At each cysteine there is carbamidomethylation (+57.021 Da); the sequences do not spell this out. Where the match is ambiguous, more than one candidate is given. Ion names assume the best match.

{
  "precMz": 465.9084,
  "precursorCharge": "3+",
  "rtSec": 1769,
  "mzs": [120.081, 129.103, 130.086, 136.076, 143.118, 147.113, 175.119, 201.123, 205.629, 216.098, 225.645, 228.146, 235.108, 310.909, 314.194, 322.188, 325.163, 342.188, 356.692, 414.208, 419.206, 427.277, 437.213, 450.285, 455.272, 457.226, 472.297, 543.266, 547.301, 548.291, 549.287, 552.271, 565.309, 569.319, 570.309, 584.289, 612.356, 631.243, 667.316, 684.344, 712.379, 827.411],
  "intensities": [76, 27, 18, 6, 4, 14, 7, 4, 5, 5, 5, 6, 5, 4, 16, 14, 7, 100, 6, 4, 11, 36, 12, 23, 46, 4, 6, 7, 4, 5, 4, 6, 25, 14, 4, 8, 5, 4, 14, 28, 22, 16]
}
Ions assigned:
  120.08 imm(F)
  129.10 y1-H2O+
  130.09 y1-NH3+
  147.11 y1+
  225.65 y3++
  228.15 b2+
  314.19 a3+
  325.16 b3-NH3+
  342.19 b3+
  356.69 y5++
  414.21 y6++
  419.21 int. FDR
  427.28 a4+
  450.29 y3+
  455.27 b4+
  543.27 b9-NH3++
  547.30 y4-H2O+
  548.29 y4-NH3+
  565.31 y4+
  569.32 b5+
  667.32 b6-NH3+
  684.34 b6+
  712.38 y5+
  827.41 y6+
Candidate: RANLNDFDRFK
Conf.: near certain, 99%
Elemental formula: C61H94N20O18
Matched intensity: 83%
Backbone bonds with an ion: 8 of 10
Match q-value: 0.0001

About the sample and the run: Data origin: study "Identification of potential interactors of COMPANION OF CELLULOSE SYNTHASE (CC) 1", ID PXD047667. The sample was taken from Arabidopsis thaliana. The sample: material: seedlings; time: 10 days growth; medium: liquid half-strength Murashige and Skoog with 1% sucrose; extract: microsomal fraction, anti-GFP immunoprecipitation. The proteins underwent trypsin digestion. Instrument: Q Exactive HF, HCD.